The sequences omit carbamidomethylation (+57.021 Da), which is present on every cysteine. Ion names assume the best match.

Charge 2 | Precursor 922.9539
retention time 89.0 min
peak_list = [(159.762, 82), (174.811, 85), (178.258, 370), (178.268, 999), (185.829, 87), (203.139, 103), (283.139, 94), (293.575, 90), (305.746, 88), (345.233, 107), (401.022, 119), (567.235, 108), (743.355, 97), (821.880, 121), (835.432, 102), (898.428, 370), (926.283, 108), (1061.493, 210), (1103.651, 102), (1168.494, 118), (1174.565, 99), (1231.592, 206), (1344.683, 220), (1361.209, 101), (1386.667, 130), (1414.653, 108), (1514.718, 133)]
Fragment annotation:
203.139 → y(2)
898.428 → y(8)
1061.493 → y(9)
1174.565 → y(10)
1231.592 → y(11)
1344.683 → y(12)
283.139 → internal PAN
Leading candidate: LDSGQLGLYPANYVEAI and a sodium ion in place of a proton (+21.982 Da), position not fixed by the fragments
Chance of being right: 0.40
Measured neutral mass: 1843.893 Da

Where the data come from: Peptides were generated by digestion with trypsin. Acquisition: HCD on Orbitrap Fusion Lumos.